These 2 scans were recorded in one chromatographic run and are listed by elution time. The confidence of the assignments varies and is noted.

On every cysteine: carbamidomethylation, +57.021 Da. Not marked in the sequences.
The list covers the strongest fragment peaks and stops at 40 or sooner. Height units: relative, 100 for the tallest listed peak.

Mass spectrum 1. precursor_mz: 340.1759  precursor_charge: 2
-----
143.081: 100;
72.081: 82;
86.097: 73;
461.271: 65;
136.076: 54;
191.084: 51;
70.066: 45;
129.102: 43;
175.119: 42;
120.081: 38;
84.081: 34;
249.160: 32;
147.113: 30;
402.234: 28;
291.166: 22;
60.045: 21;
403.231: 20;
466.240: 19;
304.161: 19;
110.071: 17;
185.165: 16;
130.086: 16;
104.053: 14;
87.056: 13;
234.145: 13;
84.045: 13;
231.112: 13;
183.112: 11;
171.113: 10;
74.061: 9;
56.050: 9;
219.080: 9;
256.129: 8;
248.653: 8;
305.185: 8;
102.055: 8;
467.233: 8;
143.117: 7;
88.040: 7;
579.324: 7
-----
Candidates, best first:
1) SMGLGSK [95%]
Modifications: none; Termini: one end was not made by the enzyme
Ion assignments: 60.045 -> a1, 84.081 -> immonium K-NH3, 86.097 -> immonium L/I, 104.053 -> immonium M, 129.102 -> y1-H2O, 130.086 -> y1-NH3, 147.113 -> y1, 191.084 -> a2, 219.080 -> b2, 234.145 -> y2, 291.166 -> y3, 461.271 -> y5

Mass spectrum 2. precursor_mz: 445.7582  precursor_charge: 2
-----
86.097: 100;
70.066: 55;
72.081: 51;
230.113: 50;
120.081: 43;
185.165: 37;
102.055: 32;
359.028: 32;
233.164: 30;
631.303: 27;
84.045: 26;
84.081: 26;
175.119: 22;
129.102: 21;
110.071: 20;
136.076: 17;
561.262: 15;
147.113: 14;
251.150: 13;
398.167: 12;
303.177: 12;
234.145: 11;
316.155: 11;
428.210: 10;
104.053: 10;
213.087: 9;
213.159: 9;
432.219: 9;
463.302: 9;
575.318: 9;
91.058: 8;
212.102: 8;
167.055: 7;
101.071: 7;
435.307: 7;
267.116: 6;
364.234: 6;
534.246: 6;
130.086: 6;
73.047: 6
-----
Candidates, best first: none found

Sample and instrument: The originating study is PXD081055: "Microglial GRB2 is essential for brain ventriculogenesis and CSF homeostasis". The sample originates from Mus musculus. Recorded for this sample: material: whole brain; genotype: microglia-specific Grb2 knockout (Cx3cr1-Cre Grb2 fl/fl); health: hydrocephalus. Cleaved with trypsin. How were the spectra acquired? On Q Exactive Plus, using HCD.